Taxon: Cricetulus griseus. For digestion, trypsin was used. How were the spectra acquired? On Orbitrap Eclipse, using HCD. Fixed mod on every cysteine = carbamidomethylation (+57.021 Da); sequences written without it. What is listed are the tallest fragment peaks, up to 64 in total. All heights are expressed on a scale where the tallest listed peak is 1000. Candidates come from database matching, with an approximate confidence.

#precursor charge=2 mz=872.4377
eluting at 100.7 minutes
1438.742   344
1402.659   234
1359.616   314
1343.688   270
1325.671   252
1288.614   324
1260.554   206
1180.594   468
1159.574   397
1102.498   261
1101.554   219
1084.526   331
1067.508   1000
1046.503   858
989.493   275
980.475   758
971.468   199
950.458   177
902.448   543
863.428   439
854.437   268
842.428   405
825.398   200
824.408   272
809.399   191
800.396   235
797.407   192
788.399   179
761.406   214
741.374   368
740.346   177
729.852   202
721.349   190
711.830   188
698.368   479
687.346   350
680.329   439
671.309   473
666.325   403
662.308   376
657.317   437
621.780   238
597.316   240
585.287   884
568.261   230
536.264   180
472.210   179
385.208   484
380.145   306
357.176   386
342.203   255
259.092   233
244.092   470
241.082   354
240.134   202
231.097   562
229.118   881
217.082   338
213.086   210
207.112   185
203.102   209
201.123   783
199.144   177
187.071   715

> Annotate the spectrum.
902.448 y8
989.493 y9
1046.503 y10
1159.574 y11
1288.614 y12
1402.659 y13
229.118 b2
342.203 b3
585.287 b5
698.368 b6
842.428 b8
1325.671 b12
1438.742 b13
187.071 y2-18
971.468 y9-18
568.261 b5-17
824.408 b8-18
825.398 b8-17
761.406 b14-18^2+
201.123 a2
863.428 p-18^2+
203.102 internal TE-28
213.086 internal TE-18
231.097 internal TE
241.082 internal EE-18
244.092 internal NE
259.092 internal EE
357.176 internal LNE

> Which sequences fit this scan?
DLLNELGSPKEELTEG [confident]

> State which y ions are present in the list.
y8, y9, y10, y11, y12 and y13.

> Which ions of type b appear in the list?
b2, b3, b5, b6, b8, b12 and b13.

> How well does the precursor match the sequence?
Since the calculated m/z is 872.4360, the error works out to +2.0 ppm.

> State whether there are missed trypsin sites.
Uncut after K10; total 1.